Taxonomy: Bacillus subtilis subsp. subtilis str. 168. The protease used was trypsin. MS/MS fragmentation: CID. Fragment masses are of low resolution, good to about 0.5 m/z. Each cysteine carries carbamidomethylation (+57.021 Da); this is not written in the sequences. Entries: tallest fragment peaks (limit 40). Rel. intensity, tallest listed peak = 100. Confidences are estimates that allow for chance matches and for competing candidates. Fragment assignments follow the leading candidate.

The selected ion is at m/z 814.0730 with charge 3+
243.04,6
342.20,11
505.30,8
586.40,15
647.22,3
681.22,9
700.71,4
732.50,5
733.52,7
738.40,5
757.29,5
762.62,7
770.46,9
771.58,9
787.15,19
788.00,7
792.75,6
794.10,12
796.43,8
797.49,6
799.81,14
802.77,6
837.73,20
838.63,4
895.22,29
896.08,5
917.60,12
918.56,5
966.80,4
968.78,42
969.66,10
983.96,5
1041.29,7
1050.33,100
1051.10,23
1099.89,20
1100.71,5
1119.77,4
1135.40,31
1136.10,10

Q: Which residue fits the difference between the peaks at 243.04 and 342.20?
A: The separation is 99.16, consistent with valine (V) at residue mass 99.07.

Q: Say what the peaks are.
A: y5 = 586.40, y7 = 770.46, y8 = 917.60, y12^2 = 681.22, y13^2 = 738.40, y14^2 = 787.15, y15^2 = 837.73, y16^2 = 895.22, y17^2 = 968.78, y18^2 = 1050.33, y19^2 = 1099.89, y20^2 = 1135.40, b2 = 243.04, b3 = 342.20, b4 = 505.30, b11^2 = 647.22, b13^2 = 762.62, y8+i = 918.56

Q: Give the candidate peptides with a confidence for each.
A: [+43.0058]-QAVYFDTPDGRMVFAIPREGK
Match probability: 0.85
Runners-up: none